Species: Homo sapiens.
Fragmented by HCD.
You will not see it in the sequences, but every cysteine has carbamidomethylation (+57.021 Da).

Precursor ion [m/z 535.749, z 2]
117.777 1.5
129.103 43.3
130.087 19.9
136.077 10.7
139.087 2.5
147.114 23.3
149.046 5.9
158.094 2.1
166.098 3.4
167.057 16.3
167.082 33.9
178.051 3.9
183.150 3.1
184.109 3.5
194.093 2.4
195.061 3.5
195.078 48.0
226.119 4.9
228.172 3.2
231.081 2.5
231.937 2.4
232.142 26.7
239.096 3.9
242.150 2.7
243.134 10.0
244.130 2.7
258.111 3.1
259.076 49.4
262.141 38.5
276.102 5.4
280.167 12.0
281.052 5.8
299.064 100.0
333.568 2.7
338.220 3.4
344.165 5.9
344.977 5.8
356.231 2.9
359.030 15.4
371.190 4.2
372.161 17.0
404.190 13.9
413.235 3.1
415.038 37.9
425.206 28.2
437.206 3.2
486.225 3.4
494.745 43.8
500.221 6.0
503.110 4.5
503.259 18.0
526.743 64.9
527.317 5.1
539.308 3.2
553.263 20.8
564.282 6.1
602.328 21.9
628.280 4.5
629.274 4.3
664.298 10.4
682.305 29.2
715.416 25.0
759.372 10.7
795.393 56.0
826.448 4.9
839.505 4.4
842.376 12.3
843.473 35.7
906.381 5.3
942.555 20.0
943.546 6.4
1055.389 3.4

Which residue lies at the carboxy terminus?
K (lysine).

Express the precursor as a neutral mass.
In daltons, 1069.483, from (m/z − 1.00728) × 2.

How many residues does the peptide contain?
8 residues long.

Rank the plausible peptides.
QM(+15.99)LEQYDK
Reliability: secure, 99%
Other candidates: -

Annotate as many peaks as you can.
y1 at 147.114, y2 at 262.141, y3 at 425.206, y4 at 553.263, y5 at 682.305, y6 at 795.393, b2 at 276.102, y1-H2O at 129.103, y1-NH3 at 130.087, y2-H2O at 244.130, y5-H2O at 664.298, b2-NH3 at 259.076, b3-NH3 at 372.161, b4-H2O at 500.221, b5-H2O at 628.280, parent-H2O++ at 526.743, imm. Y at 136.077

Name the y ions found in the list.
y1, y2, y3, y4, y5 and y6.

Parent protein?
Protein-L-isoaspartate(D-aspartate) O-methyltransferase (PCMT1, P22061), residues 190 to 197.

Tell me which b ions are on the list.
b2.